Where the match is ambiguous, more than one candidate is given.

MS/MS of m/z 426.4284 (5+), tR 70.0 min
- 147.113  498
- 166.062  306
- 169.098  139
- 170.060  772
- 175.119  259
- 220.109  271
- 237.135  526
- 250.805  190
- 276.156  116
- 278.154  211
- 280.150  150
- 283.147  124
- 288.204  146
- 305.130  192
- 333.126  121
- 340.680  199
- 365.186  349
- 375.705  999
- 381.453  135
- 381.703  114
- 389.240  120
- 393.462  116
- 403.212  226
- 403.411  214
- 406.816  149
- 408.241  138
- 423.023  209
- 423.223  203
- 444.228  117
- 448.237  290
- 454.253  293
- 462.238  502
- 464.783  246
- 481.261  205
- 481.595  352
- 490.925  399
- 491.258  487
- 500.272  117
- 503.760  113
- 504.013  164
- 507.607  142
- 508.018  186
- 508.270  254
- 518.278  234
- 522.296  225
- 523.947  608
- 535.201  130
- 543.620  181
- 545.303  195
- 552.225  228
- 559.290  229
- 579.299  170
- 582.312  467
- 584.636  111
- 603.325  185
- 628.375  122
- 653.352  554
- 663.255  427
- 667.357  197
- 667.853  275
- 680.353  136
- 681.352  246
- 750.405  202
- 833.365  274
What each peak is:
- y1, 147.113
- b2, 237.135
- y2, 278.154
- y5^2, 280.150
- y3, 365.186
- precursor-17^5, 423.023
- precursor-17^5+i, 423.223
- y4-18, 444.228
- y4, 462.238
- b12^3, 481.261
- b12^3+i, 481.595
- y13^3, 507.607
- b13^3, 523.947
- y14^3, 545.303
- y5, 559.290
Proposed peptide: VHEELDRVIGRHQPPSMK, firm, 99%
Mods: none | Formula: C91H150N30O27S | Calculated mass: 2127.1007 Da | Backbone bonds with an ion: 9 of 17 | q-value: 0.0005 | Protein match: Cytochrome P450 2C44 (Cyp2c23, E9Q5K4) | Location: 327-344 | Measured neutral mass: 2127.106 Da | Stretches of unproven order: V1-H2, D6-H12

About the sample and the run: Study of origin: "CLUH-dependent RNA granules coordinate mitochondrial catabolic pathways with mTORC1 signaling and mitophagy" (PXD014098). Sample species: Mus musculus. Recorded for this sample: material: primary hepatocytes; genotype: liver-specific Cluh knockout. Enzyme used for proteolysis: trypsin. MS/MS on Q Exactive, fragmentation by HCD.